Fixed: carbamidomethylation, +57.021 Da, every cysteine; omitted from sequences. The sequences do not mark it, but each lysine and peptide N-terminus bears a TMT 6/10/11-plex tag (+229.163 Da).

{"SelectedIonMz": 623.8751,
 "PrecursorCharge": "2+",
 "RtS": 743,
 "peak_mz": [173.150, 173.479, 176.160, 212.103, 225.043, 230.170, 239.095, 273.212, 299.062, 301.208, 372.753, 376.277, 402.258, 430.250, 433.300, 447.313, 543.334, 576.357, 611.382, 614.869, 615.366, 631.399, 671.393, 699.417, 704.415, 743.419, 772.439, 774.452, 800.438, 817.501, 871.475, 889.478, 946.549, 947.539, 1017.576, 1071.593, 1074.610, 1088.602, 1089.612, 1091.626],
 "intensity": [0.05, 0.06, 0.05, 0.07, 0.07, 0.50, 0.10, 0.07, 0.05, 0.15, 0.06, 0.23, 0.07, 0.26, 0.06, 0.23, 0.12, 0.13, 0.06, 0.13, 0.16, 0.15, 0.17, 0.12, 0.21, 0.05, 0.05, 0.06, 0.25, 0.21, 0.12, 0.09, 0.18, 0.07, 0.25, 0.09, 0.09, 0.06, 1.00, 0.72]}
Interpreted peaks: cleaved tag (230.170), a_1 (273.212), b_1 (301.208), y_1 (376.277), a_2 (402.258), b_2 (430.250), y_2 (447.313), b_3 (543.334), y_3 (576.357), parent-H2O++ (614.869), parent-NH3++ (615.366), b_4 (671.393), y_4 (704.415), a_5 (772.439), b_5 (800.438), y_5 (817.501), b_6 (871.475), y_6 (946.549)
Best hit: AELQEAK
Assignment confidence: 0.99
Mods: only the fixed ones
Precursor error: +1.8 ppm
Share of listed intensity explained: 49%
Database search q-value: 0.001
Measured neutral mass: 1245.736 Da

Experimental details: Sample origin: Chlamydomonas reinhardtii. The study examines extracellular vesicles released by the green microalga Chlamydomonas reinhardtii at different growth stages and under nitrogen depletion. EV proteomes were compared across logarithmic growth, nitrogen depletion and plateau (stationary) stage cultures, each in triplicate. Sample conditions: material: extracellular vesicles from culture medium. Proteins were cut into peptides with trypsin. MS2 spectra: HCD, acquired on Orbitrap Fusion.